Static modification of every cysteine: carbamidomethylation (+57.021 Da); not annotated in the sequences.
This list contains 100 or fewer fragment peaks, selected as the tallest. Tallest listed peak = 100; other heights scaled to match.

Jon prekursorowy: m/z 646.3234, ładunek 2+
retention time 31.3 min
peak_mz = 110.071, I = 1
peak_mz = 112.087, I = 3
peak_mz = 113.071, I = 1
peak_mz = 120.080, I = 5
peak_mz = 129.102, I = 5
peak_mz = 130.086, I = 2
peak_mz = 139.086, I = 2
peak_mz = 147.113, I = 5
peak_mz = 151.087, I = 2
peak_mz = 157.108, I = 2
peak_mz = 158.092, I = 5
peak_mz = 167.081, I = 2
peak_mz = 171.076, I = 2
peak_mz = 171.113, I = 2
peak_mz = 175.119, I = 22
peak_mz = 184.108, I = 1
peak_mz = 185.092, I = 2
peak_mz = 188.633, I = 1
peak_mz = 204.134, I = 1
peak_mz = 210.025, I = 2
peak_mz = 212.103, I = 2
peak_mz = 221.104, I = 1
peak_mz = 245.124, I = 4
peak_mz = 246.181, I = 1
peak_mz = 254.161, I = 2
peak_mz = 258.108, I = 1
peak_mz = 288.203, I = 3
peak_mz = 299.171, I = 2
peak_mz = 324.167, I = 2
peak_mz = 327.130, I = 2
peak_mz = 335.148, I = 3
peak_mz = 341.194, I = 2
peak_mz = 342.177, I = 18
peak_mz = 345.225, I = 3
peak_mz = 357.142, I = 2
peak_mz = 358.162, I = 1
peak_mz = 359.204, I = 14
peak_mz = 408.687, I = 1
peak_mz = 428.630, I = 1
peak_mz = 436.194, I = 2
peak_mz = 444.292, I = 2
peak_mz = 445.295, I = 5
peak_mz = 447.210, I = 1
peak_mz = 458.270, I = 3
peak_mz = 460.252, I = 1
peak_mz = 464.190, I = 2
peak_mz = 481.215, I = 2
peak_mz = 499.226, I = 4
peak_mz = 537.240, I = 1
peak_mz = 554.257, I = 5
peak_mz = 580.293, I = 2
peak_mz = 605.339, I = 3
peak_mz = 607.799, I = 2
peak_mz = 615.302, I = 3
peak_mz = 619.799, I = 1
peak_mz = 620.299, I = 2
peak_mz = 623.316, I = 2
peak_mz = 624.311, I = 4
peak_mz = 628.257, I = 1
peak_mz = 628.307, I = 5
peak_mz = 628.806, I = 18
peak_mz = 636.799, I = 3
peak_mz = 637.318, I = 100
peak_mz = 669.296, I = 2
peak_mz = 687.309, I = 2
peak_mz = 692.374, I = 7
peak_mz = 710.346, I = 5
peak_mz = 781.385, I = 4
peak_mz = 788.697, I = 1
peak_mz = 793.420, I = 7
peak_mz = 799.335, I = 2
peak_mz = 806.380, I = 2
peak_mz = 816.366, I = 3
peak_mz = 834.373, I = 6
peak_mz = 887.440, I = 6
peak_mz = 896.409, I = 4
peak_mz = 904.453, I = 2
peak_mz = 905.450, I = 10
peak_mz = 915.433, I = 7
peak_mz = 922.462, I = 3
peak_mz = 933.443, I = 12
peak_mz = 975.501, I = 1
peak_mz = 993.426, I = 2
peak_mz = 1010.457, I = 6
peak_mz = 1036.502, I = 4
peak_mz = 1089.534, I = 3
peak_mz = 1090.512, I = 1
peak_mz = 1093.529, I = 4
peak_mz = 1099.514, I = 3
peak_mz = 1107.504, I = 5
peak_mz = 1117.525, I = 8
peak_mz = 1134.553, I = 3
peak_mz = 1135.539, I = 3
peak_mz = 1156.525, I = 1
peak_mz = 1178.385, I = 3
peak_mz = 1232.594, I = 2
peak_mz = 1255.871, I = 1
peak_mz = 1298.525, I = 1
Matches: {"[Acetyl]-RGNETSFVPSR": "near certain"}
Mods: acetylation on the N-terminus | Error: +0.5 ppm | Explained intensity: 63% | From protein: Myosin-11 (MYH11, P35749) | Position in protein: 1930-1940 | Taxon: Homo sapiens | Order taken from the database: P9-S10
Interpreted peaks:
112.087: imm R-NH3
120.080: imm F
157.108: y1-H2O
158.092: y1-NH3
167.081: int(PS-H2O)
175.119: y1
185.092: int(PS)
245.124: y2-NH3
335.148: b6-H2O 2+
341.194: y3-H2O
342.177: y3-NH3
359.204: y3
408.687: b7-H2O 2+
458.270: y4
481.215: b4-H2O
499.226: b4
605.339: y5
637.318: p-H2O 2+
669.296: b6-H2O
687.309: b6
692.374: y6
793.420: y7
806.380: a7
816.366: b7-H2O
834.373: b7
904.453: y8-H2O
905.450: a8
915.433: b8-H2O
922.462: y8
933.443: b8
1036.502: y9
1089.534: a10
1093.529: y10
1099.514: b10-H2O
1117.525: b10

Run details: Organism of origin: Homo sapiens. Sample conditions: clinical group: histologically normal; time: adult; material: testis; extract: SDS-PAGE gel protein fractionation; method: gel fractionation, LTQ Orbitrap Elite; fraction: 04. Enzyme: trypsin. Fragmentation: HCD.